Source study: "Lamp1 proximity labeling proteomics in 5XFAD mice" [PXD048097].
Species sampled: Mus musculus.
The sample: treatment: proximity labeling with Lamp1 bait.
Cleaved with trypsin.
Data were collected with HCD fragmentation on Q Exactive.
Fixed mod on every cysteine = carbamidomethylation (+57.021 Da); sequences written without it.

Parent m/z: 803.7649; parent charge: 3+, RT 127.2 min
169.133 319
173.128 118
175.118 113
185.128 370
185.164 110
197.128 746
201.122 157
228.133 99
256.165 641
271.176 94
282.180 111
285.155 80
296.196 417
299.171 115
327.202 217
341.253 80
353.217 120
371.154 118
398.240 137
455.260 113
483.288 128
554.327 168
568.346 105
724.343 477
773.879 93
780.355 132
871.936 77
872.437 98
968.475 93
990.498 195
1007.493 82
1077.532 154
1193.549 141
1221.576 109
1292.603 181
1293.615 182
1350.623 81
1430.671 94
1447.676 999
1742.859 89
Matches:
1) AIAIAAGVPVVPGTDSPISSLHEAH (prob. 90%)
Chemical formula: C107H173N29O34
Matched intensity: 77%
Bond coverage: 11 of 24
Cleavage: one end was not made by the enzyme
Order not fixed by the main ion series: A1-I2, I4-G7, P9-V10, T14-D15, P17-I18, S19-H25
Assignments: 1447.676 [y(14)] | 197.128 [int(VP)] | 256.165 [b(3)] | 724.343 [y(14)++] | 296.196 [int(VPV)] | 185.128 [b(2)] | 169.133 [int(VP-CO)] | 327.202 [int(AIAA)] | 990.498 [y(9)] | 1293.615 [y(12)] | 201.122 [int(IS)] | 1077.532 [y(10)] | 780.355 [y(7)] | 353.217 [int(GVPV)] | 173.128 [int(IS-CO)] | 371.154 [int(PGTD)] | 299.171 [int(AAGV)] | 568.346 [b(7)] | 228.133 [int(AGV)] | 872.437 [y(17)++ 13C] | 773.879 [y(15)++] | 1742.859 [y(17)] | 1350.623 [y(13)] | 871.936 [y(17)++]